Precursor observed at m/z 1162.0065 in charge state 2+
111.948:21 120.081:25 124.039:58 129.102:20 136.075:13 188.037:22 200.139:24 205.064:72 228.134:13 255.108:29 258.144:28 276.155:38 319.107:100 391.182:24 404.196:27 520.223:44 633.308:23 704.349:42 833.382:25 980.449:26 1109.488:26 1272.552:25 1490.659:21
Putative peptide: GM(+15.99)NLDGAGTAFYEFEAIEDEK, 99%
Theoretical neutral mass: 2321.9998 Da
Precursor mass error: -0.6 ppm
Intensity explained: 83%
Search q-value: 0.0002
Organism: Synechococcus elongatus
Neutral mass: 2321.998 Da
Ion assignments: imm F (120.081); y1-18 (129.102); imm Y (136.075); internal NL-28 (200.139); b2 (205.064); internal NL (228.134); b3-64 (255.108); y2-18 (258.144); y2 (276.155); b3 (319.107); y3 (391.182); y4 (520.223); y5 (633.308); y6 (704.349); y7 (833.382); y8 (980.449); y9 (1109.488); y10 (1272.552); y12 (1490.659)

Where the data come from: The sample was obtained from Synechococcus elongatus PCC 7942 = FACHB-805. Experimental condition: strain: PCC 7942; material: isolated thylakoid membranes; genotype: wild type; medium: BG11; treatment: growth light (40 µmol photons m-2 s-1); time: 14 days. The peptides come from proteins digested with trypsin. Instrument of acquisition: Q Exactive.